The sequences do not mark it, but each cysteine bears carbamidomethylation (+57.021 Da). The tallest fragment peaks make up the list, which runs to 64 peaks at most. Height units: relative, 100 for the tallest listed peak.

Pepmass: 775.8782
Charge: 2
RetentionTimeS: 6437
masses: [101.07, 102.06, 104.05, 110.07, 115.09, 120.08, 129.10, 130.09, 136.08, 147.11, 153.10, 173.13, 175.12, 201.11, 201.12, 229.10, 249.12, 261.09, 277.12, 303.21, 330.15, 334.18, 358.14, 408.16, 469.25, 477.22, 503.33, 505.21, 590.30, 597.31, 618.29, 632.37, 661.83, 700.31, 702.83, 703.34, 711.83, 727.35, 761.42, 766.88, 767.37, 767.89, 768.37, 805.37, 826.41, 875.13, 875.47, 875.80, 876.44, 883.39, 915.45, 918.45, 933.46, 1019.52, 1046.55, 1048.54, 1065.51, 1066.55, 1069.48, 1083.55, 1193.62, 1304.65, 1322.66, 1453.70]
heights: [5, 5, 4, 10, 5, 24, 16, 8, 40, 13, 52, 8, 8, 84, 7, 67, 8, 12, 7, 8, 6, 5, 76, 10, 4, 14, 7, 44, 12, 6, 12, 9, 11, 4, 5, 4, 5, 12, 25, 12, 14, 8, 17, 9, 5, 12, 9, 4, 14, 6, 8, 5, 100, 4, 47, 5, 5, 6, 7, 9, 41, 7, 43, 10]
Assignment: PMQ(+0.98)FLGDEETVRK
Confidence: 99%
Mods: deamidation on Q3 | Calculated monoisotopic mass: 1549.7446 Da | Precursor mass error: -1.8 ppm
Peak annotations: 102.06: imm(E); 104.05: imm(M); 120.08: imm(F); 129.10: y1-H2O+; 130.09: y1-NH3+; 147.11: y1+; 173.13: int(TV-CO); 201.11: a2+; 201.12: int(TV); 229.10: b2+; 249.12: int(Q(+0.98)F-CO); 261.09: int(MQ(+0.98)); 277.12: int(Q(+0.98)F); 303.21: y2+; 330.15: a3+; 358.14: b3+; 408.16: int(MQ(+0.98)F); 477.22: a4+; 503.33: y4+; 505.21: b4+; 590.30: a5+; 597.31: y10++; 618.29: b5+; 632.37: y5+; 661.83: y11++; 702.83: b12++; 727.35: y12++; 761.42: y6+; 766.88: prec-H2O++; 767.37: prec-NH3++; 876.44: y7+; 915.45: y8-H2O+; 933.46: y8+; 1046.55: y9+; 1193.62: y10+; 1304.65: y11-H2O+; 1322.66: y11+; 1453.70: y12+

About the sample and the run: The sample analysed here came from Homo sapiens. Recorded for this sample: material: cells; extract: HLA class I bound peptides (immunoprecipitation); fraction: SCX fraction 2. Precursors were fragmented using HCD.